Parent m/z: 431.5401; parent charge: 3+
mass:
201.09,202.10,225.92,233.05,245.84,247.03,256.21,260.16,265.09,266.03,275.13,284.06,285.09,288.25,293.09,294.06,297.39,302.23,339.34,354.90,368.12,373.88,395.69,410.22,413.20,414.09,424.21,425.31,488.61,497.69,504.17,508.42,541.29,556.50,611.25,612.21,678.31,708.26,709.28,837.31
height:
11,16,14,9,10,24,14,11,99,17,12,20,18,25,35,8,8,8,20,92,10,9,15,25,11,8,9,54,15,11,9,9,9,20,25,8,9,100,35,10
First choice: YEYEPWHLR
Confidence in the match: 0.99
Calculated monoisotopic mass: 1291.5986 Da | Matched intensity: 58% | Protein's organism: Bacillus subtilis | Observed mass: 1291.598 Da | Stretches of unproven order: Y1-Y3, L8-R9
Explained peaks:
mz,ion
708.26,y5
265.09,a2
354.90,y5^2
425.31,y3
293.09,b2 or b4^2
709.28,y5 13C
288.25,y2
611.25,y4
275.13,b2-18
837.31,y6
297.39,y4-18^2
612.21,y4 13C

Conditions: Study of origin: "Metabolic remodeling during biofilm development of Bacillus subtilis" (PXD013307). The sample under study is from Bacillus subtilis subsp. subtilis NCIB 3610 = ATCC 6051 = DSM 10. Recorded for this sample: strain: NCIB 3610; material: pellicle biofilm cells; time: 28 h. Digestion was done with trypsin. The data were collected using HCD fragmentation. Expect fragment mass errors of up to 0.5 m/z.